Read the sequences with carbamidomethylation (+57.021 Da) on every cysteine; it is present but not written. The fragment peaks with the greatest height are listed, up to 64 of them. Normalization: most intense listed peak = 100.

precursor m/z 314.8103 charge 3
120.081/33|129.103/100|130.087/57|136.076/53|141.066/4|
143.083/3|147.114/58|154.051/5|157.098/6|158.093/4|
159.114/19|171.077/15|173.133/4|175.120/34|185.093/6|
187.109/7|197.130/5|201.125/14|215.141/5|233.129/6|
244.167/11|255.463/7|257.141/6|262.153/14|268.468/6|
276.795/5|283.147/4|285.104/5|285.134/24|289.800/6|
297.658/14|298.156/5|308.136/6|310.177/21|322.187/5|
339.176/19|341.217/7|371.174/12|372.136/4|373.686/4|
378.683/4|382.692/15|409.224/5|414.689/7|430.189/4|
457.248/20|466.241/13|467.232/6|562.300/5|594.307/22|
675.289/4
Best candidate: GGSM[+15.9949]HFYK [0.99]
Chemical formula: C42H59N11O12S; Monoisotopic mass: 941.4065 Da; Bond coverage: 6 of 7; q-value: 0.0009; Residues whose order the peaks leave open: none
Fragment assignments:
120.081/33 imm(F)|129.103/100 y1-H2O|130.087/57 y1-NH3|136.076/53 imm(Y)|141.066/4 ?|
143.083/3 ?|147.114/58 y1|154.051/5 ?|157.098/6 ?|158.093/4 ?|
159.114/19 ?|171.077/15 ?|173.133/4 ?|175.120/34 ?|185.093/6 ?|
187.109/7 ?|197.130/5 ?|201.125/14 ?|215.141/5 ?|233.129/6 ?|
244.167/11 ?|255.463/7 ?|257.141/6 internal HF-CO|262.153/14 ?|268.468/6 ?|
276.795/5 y6 3+|283.147/4 ?|285.104/5 internal M[+15.9949]H|285.134/24 internal HF|289.800/6 ?|
297.658/14 y4 2+|298.156/5 ?|308.136/6 ?|310.177/21 y2|322.187/5 ?|
339.176/19 y5-CH4SO 2+|341.217/7 ?|371.174/12 y5 2+|372.136/4 internal SM[+15.9949]H|373.686/4 ?|
378.683/4 ?|382.692/15 y6-CH4SO 2+|409.224/5 ?|414.689/7 y6 2+|430.189/4 ?|
457.248/20 y3|466.241/13 ?|467.232/6 ?|562.300/5 ?|594.307/22 y4|
675.289/4 ?

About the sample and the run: Species: Arabidopsis thaliana. Sample conditions: strain: Col-0; genotype: wild type; material: seedlings (cotyledons); treatment: none (no lincomycin); time: 6 days after sowing; extract: soluble protein fraction. The proteins underwent trypsin digestion. Run on Q Exactive.